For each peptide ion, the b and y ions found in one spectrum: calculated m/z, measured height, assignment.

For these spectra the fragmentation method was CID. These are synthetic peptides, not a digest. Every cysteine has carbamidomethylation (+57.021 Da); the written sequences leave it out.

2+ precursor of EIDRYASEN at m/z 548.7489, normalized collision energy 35
243.134 8 b2
257.635 3 b4 2+
262.103 21 y2
349.135 97 y3
358.161 3 b3
374.685 3 b6 2+
418.201 5 b7 2+
420.173 25 y4
427.686 5 y7 2+
482.722 48 b8 2+
484.228 24 y8 2+
514.262 29 b4
583.236 19 y5
677.325 17 b5
739.337 8 y6
748.362 100 b6
835.394 32 b7
854.364 38 y7
964.437 89 b8
967.448 5 y8

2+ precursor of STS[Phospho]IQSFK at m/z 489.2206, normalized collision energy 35
147.113 5 y1
189.087 40 b2
294.181 11 y2
356.085 5 b3
381.213 60 y3
395.181 4 y6 2+
445.705 18 y7 2+
469.169 3 b4
509.272 61 y4
597.228 13 b5
622.356 19 y5
684.260 2 b6
789.354 100 y6
831.328 2 b7

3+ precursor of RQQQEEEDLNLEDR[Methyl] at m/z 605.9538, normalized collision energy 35
189.135 5 y1
217.106 1 y3 2+
271.146 2 b4 2+
273.648 1 y4 2+
285.167 3 b2
304.162 10 y2
330.669 3 y5 2+
335.667 3 b5 2+
387.211 6 y6 2+
400.188 13 b6 2+
413.226 3 b3
433.204 44 y3
444.725 4 y7 2+
464.710 11 b7 2+
509.246 8 y8 2+
522.223 21 b8 2+
541.284 16 b4
546.288 21 y4
573.767 51 y9 2+
578.765 100 b9 2+
635.787 38 b10 2+
638.289 4 y10 2+
660.331 44 y5
670.327 8 b5
692.329 60 b11 2+
702.318 2 y11 2+
756.850 14 b12 2+
766.347 5 y12 2+
773.415 4 y6
799.369 6 b6
814.363 6 b13 2+
830.376 1 y13 2+
888.442 7 y7
928.412 3 b7
1017.485 2 y8
1043.439 13 b8
1156.523 3 b9

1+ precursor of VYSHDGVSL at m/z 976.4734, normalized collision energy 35
487.230 5 b4
602.257 15 b5
627.310 10 y6
659.278 13 b6
714.342 19 y7
758.347 100 b7
845.379 31 b8
877.405 2 y8